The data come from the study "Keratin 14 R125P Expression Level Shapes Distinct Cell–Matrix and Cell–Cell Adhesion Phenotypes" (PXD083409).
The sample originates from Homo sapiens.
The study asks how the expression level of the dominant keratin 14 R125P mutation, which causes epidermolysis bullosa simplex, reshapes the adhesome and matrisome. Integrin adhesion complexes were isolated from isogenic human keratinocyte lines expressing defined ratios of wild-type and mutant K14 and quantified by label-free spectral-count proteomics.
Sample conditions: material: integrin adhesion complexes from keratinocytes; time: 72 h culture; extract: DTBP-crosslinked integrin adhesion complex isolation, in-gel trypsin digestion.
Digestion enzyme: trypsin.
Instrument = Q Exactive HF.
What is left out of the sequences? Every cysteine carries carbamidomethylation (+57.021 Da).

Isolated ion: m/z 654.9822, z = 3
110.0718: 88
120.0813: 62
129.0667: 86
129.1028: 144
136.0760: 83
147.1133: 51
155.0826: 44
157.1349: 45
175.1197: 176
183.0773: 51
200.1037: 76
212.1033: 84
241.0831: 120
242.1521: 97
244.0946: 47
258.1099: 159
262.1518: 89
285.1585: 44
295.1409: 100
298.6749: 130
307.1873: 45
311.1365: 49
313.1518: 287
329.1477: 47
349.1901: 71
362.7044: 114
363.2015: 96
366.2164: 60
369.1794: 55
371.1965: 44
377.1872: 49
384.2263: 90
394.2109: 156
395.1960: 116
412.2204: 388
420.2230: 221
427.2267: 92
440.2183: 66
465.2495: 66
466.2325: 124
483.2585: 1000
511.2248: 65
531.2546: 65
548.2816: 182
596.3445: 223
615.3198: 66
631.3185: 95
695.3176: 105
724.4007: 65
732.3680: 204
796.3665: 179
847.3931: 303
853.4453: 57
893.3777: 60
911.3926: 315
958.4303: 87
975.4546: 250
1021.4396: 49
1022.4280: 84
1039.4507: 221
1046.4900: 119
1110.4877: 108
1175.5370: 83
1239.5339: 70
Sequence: (+26)-QGTVALQEAQDTM(ox)QGTSR
ID confidence: 90%
Bond coverage: 17 of 17
Species: Homo sapiens
Observed mass: 1961.925 Da
Matched peaks:
110.0718: 88 = unassigned
120.0813: 62 = unassigned
129.0667: 86 = unassigned
129.1028: 144 = unassigned
136.0760: 83 = unassigned
147.1133: 51 = unassigned
155.0826: 44 = b1
157.1349: 45 = unassigned
175.1197: 176 = y1
183.0773: 51 = unassigned
200.1037: 76 = AQ internal
212.1033: 84 = b2
241.0831: 120 = unassigned
242.1521: 97 = LQ internal
244.0946: 47 = QD internal
258.1099: 159 = QE internal
262.1518: 89 = y2
285.1585: 44 = a3
295.1409: 100 = b3-H2O
298.6749: 130 = unassigned
307.1873: 45 = unassigned
311.1365: 49 = QEA-H2O internal
313.1518: 287 = b3
329.1477: 47 = QEA internal
349.1901: 71 = unassigned
362.7044: 114 = unassigned
363.2015: 96 = y3
366.2164: 60 = unassigned
369.1794: 55 = unassigned
371.1965: 44 = LQE internal
377.1872: 49 = unassigned
384.2263: 90 = a4
394.2109: 156 = b4-H2O
395.1960: 116 = b4-NH3
412.2204: 388 = b4
420.2230: 221 = y4
427.2267: 92 = unassigned
440.2183: 66 = unassigned
465.2495: 66 = b5-H2O
466.2325: 124 = b5-NH3
483.2585: 1000 = b5
511.2248: 65 = y9-H2O²⁺
531.2546: 65 = y5-NH3
548.2816: 182 = y5
596.3445: 223 = b6
615.3198: 66 = unassigned
631.3185: 95 = y6-CH4SO
695.3176: 105 = y6
724.4007: 65 = b7
732.3680: 204 = y7-CH4SO
796.3665: 179 = y7
847.3931: 303 = y8-CH4SO
853.4453: 57 = b8
893.3777: 60 = y8-H2O
911.3926: 315 = y8
958.4303: 87 = unassigned
975.4546: 250 = y9-CH4SO
1021.4396: 49 = y9-H2O
1022.4280: 84 = y9-NH3
1039.4507: 221 = y9
1046.4900: 119 = y10-CH4SO
1110.4877: 108 = y10
1175.5370: 83 = y11-CH4SO
1239.5339: 70 = y11